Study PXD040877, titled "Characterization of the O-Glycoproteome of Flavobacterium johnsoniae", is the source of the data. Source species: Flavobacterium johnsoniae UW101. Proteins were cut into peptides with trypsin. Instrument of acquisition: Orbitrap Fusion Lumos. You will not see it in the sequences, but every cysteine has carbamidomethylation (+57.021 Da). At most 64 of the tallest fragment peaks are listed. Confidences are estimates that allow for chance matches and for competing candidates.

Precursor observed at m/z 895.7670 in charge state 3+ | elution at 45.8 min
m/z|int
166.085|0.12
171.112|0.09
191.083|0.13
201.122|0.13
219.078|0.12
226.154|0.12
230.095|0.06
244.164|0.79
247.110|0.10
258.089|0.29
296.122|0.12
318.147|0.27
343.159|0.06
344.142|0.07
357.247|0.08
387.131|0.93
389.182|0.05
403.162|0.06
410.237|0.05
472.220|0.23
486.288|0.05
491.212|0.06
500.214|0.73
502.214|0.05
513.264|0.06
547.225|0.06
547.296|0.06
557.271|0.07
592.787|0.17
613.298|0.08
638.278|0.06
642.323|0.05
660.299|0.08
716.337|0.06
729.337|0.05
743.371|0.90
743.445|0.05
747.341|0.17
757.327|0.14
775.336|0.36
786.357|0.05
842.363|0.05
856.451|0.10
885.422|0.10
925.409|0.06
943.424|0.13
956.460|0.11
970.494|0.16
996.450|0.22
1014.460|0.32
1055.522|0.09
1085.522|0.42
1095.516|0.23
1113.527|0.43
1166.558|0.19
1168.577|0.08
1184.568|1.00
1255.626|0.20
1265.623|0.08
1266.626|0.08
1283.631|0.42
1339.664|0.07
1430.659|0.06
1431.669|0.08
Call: EVDFFHPAAVAVM(+15.99)AVDNLPCEIPK 99%
Elemental formula: C121H185N29O36S2; Monoisotopic mass: 2684.2978 Da; Matched intensity: 89%; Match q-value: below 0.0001; Observed mass: 2684.279 Da; Order taken from the database: E1-D3, P7-A8, A14-V15, P19-C20, P23-K24
Peak assignments:
* 244.164 = y2
* 357.247 = y3
* 486.288 = y4
* 743.371 = y6
* 856.451 = y7
* 970.494 = y8
* 1085.522 = y9
* 1255.626 = y11
* 344.142 = b3
* 491.212 = b4
* 638.278 = b5
* 775.336 = b6
* 943.424 = b8
* 472.220 = b8++
* 1014.460 = b9
* 1113.527 = b10
* 557.271 = b10++
* 1184.568 = b11
* 592.787 = b11++
* 1283.631 = b12
* 642.323 = b12++
* 1430.659 = b13
* 226.154 = y2-H2O
* 757.327 = b6-H2O
* 925.409 = b8-H2O
* 996.450 = b9-H2O
* 1095.516 = b10-H2O
* 1166.558 = b11-H2O
* 1265.623 = b12-H2O
* 201.122 = a2
* 747.341 = a6
* 171.112 = internal AV
* 191.083 = internal M(+15.99)A-CO
* 219.078 = internal M(+15.99)A
* 230.095 = internal PC-CO
* 247.110 = internal VM(+15.99)
* 258.089 = internal PC
* 318.147 = internal AVM(+15.99)
* 343.159 = internal DNL
* 387.131 = internal PCE
* 389.182 = internal AVM(+15.99)A
* 403.162 = internal CEI
* 410.237 = internal PAAVA
* 500.214 = internal LPCE
* 547.225 = internal DFFH
* 1266.626 = b12-H2O 13C
* 1431.669 = b13 13C